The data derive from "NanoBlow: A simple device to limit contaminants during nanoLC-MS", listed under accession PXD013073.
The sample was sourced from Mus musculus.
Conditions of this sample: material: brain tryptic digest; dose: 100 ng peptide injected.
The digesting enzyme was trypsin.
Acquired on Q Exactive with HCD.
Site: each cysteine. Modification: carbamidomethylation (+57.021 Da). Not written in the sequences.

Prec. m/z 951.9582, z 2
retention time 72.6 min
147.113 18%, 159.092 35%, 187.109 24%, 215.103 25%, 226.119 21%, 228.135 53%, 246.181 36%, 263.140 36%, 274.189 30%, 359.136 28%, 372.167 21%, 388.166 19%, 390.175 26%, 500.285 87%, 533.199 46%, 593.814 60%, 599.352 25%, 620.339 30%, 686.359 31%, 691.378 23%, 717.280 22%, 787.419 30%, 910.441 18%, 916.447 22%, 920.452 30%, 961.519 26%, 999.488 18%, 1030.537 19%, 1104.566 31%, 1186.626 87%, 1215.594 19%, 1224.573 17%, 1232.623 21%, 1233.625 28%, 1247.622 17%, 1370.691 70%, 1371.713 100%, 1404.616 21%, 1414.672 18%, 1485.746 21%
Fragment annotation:
- immonium W, 159.092
- internal PGA, 226.119
- y2, 274.189
- internal GWD, 359.136
- y4, 500.285
- b5, 533.199
- y11++, 593.814
- y5, 599.352
- b7, 717.280
- y8, 961.519
- y11, 1186.626
- y13, 1370.691
- y14, 1485.746
Rank 1: SSGWDPSPGASFQVPEVR
Posterior probability: 90%
Lower-ranked matches: none close
Modifications: none
Monoisotopic mass: 1901.8908 Da
Intensity explained: 43%
Bonds covered: 7 of 17
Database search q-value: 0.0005
Protein match: MAP6 domain-containing protein 1 (Map6d1, Q14BB9)
Position in protein: 154-171
Specificity: one end was not made by the enzyme